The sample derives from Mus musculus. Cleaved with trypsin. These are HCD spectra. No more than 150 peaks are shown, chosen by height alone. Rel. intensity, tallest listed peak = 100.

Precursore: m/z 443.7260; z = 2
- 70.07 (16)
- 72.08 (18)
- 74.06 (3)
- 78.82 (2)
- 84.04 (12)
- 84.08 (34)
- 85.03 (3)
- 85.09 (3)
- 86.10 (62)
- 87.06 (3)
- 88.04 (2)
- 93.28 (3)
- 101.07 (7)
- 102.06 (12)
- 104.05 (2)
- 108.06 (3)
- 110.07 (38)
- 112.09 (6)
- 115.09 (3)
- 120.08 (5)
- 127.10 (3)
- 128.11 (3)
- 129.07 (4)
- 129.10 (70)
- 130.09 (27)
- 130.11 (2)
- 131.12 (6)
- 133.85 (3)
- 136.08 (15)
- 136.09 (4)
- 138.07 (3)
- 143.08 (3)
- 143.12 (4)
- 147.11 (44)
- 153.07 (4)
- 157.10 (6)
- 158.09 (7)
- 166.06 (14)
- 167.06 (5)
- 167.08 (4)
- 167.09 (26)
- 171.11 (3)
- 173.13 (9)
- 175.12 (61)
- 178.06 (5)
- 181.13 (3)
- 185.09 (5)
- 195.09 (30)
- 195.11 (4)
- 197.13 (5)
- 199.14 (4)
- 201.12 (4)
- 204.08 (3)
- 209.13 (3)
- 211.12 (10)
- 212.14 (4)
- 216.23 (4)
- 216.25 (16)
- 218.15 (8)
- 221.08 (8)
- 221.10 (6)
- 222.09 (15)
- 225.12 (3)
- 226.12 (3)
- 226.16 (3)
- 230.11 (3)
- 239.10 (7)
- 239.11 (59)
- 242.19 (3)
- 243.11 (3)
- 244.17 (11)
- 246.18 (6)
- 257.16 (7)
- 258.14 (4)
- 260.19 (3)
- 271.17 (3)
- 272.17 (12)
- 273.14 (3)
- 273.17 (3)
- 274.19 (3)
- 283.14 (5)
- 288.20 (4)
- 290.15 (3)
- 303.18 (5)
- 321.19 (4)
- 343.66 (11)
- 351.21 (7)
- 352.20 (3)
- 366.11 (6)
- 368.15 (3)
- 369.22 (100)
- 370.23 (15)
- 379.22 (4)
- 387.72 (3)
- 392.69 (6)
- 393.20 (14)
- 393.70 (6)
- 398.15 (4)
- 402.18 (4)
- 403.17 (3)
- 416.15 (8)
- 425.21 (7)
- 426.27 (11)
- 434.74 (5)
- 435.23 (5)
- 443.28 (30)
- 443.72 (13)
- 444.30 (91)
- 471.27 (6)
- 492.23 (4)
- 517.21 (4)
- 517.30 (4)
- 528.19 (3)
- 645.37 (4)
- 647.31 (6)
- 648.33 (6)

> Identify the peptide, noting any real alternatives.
{"THEC(cam)LVK": "98%"}

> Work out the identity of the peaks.
72.08 imm. V, 74.06 a1, 84.04 imm. E-H2O, 84.08 imm. K-NH3, 85.09 imm. K-NH3 isotope, 86.10 imm. L/I, 102.06 imm. E, 110.07 imm. H, 129.10 y1-H2O, 130.09 y1-NH3, 130.11 y1-H2O isotope, 147.11 y1, 211.12 a2, 221.10 b2-H2O, 239.11 b2, 246.18 y2, 368.15 b3, 393.20 y6^2, 393.70 y6^2 isotope, 528.19 b4, 648.33 y5

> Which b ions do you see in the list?
b2, b3 and b4.

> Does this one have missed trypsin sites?
None were missed.